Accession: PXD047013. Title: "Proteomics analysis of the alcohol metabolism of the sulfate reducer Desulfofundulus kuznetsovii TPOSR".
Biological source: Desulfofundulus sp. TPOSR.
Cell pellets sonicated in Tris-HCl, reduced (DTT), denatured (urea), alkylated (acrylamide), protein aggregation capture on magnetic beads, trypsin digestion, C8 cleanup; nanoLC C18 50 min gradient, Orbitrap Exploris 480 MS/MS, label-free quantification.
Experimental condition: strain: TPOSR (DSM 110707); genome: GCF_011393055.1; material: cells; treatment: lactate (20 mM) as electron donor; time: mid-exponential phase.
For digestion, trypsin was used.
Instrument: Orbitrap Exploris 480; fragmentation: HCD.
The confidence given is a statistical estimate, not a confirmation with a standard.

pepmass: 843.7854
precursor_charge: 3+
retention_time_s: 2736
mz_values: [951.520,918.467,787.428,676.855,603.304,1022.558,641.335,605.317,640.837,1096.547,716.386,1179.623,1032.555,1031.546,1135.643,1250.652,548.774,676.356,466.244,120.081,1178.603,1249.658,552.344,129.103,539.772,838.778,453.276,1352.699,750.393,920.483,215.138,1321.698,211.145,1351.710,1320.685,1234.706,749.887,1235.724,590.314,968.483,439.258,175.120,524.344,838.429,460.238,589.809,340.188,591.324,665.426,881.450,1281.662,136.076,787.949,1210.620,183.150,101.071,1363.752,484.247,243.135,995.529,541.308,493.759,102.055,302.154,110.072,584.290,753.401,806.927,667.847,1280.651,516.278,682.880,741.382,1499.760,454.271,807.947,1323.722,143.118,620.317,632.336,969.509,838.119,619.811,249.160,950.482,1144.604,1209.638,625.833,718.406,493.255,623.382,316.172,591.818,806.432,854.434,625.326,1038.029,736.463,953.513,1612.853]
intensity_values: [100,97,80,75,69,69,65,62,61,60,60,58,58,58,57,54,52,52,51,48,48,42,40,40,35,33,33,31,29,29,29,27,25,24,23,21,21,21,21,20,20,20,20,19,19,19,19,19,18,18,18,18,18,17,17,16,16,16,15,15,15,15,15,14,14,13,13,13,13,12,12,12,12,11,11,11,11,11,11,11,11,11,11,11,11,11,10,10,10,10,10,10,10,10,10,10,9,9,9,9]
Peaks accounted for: 101.071 Imm-Q | 102.055 Imm-E | 110.072 Imm-H | 120.081 Imm-F | 136.076 Imm-Y | 175.120 y1 | 215.138 a2 | 243.135 b2 | 302.154 y5²⁺ | 316.172 int(LMA) | 466.244 y4 | 516.278 y9²⁺ | 539.772 b11-H2O²⁺ | 541.308 b5 | 548.774 b11²⁺ | 589.809 y10²⁺ | 590.314 y10²⁺+i | 603.304 y5 | 605.317 b12²⁺ | 625.326 y11²⁺ | 625.833 y11²⁺+i | 640.837 b13²⁺ | 641.335 b13²⁺+i | 667.847 b14-NH3²⁺ | 676.356 b14²⁺ | 676.855 b14²⁺+i | 716.386 y6 | 741.382 b15-NH3²⁺ | 749.887 b15²⁺ | 750.393 b15²⁺+i | 753.401 b7 | 787.428 y7 | 806.432 b16²⁺ | 806.927 b16²⁺+i | 881.450 b9 | 918.467 y8 | 950.482 b10-H2O | 968.483 b10 | 1031.546 y9 | 1032.555 b20²⁺ | 1096.547 b11 | 1178.603 y10 | 1209.638 b12 | 1249.658 y11 | 1250.652 y11+i | 1280.651 b13 | 1281.662 b13+i | 1320.685 y12 | 1321.698 y12+i | 1351.710 b14
Rank 1: LEAARPDGASQLAAFLMALHGYAR
Est. probability: 0.90
Elemental formula: C112H177N33O32S
Calculated monoisotopic mass: 2528.2958 Da
Bond coverage: 16 of 23
Precursor neutral mass: 2528.334 Da